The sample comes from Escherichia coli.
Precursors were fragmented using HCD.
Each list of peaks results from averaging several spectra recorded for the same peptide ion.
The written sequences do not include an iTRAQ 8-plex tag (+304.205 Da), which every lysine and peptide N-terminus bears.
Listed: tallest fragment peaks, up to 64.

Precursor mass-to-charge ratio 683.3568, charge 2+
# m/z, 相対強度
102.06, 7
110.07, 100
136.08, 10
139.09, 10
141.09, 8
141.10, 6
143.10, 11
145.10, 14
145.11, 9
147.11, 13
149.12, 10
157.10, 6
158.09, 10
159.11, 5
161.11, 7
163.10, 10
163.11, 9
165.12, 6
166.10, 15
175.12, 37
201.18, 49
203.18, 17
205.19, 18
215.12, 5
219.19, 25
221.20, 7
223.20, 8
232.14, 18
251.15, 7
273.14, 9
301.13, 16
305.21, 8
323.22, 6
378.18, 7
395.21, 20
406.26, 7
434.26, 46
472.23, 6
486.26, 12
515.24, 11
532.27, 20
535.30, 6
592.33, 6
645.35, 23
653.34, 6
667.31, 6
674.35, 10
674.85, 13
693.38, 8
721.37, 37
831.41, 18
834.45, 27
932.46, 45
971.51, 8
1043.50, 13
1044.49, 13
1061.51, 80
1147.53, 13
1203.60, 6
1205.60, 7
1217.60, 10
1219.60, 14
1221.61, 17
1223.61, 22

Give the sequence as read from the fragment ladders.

The precursor sits at m/z 683.3568 with charge 2+, so the neutral mass is 1364.699 Da.

y series, read from the C-terminus, beginning at water plus a proton (19.018):
y1 175.12: +156.10 = R
y2 232.14: +57.02 = G
y3 395.21: +163.07 = Y
y4 532.27: +137.06 = H
y5 645.35: +113.08 = L/I
y ion 831.41: +186.06 = maybe W, or A + D, or E + G; order not shown
y ion 932.46: +101.05 = T
Interval from the last y ion to the full peptide (MH+): 433.25 = E with the terminal +304.21

b ions, from the N-terminus, starting at a proton (1.007):
b1 434.26: +433.25 = E with the terminal +304.21
b2 535.30: +101.04 = T
b3 592.33: +57.03 = G
b4 721.37: +129.04 = E
b5 834.45: +113.08 = L/I
b6 971.51: +137.06 = H
Interval from the last b ion to the full peptide (MH+ less H2O): 376.19 = a stretch of undetermined residues

Matched peptide: ETGEIHYGR. Calculated mass: 1364.699 Da. The mass differences alone cannot distinguish L from I.

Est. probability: 0.99
Fragment matches: 102.06: imm(E), 110.07: imm(H), 136.08: imm(Y), 158.09: y(1)-17, 175.12: y(1), 215.12: y(2)-17, 232.14: y(2), 251.15: IH internal, 273.14: HY-28 internal, 301.13: HY internal, 305.21: whole tag, 378.18: y(3)-17, 395.21: y(3), 406.26: a(1), 434.26: b(1), 486.26: b(6)^2, 515.24: y(4)-17, 532.27: y(4), 535.30: b(2), 592.33: b(3), 645.35: y(5), 674.35: parent-18^2, 674.85: parent-17^2, 693.38: a(4), 721.37: b(4), 831.41: y(7), 834.45: b(5), 932.46: y(8), 971.51: b(6)